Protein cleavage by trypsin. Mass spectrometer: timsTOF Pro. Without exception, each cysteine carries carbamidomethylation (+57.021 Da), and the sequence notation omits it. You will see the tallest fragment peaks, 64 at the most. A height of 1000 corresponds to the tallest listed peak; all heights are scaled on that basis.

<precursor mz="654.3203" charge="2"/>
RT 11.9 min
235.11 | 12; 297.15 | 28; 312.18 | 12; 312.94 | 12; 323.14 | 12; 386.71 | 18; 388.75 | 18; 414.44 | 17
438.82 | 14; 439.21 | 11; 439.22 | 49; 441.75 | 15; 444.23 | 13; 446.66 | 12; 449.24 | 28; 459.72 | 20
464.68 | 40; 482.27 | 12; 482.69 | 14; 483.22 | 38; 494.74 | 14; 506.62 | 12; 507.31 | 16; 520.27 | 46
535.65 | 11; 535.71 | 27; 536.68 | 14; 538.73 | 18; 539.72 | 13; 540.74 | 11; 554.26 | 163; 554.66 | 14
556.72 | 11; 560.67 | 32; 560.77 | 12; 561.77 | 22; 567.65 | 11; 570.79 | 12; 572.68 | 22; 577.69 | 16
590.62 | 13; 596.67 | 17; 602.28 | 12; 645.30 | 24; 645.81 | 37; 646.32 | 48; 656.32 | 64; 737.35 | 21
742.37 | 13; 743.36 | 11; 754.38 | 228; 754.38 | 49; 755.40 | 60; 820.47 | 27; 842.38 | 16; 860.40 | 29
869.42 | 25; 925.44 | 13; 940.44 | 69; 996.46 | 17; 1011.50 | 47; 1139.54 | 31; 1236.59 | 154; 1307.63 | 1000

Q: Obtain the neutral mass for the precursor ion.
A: With 1.00728 as the proton mass, (m/z − 1.00728) × 2 = 1306.626 Da.

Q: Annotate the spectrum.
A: y2+ (312.18), y3+ (449.24), y4+ (520.27), y6+ (754.38), y7+ (869.42), y8+ (940.44), y9+ (1011.50), y10+ (1139.54), y11+ (1236.59), b3+ (297.15), b5+ (439.22), b6+ (554.26), b10+ (996.46), y6-NH3+ (737.35), y10-NH3++ (561.77), b9-NH3+ (842.38), parent-H2O++ (645.30), parent-NH3++ (645.81), parent+ (1307.63), PQAAD internal (483.22), parent-NH3++ 13C (646.32)

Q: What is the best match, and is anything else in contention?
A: APQAADPHAHHR
How sure: near certain

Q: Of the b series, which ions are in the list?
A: b3, b5, b6 and b10.

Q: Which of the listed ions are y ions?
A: y2, y3, y4, y6, y7, y8, y9, y10 and y11.

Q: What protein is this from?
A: Copper resistance protein B (CCNA_01016, A0A0H3C699), residues 22 to 33.

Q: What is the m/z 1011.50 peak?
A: m/z 1011.50 = y9+; the last 9 residues (AADPHAHHR), charge 1+.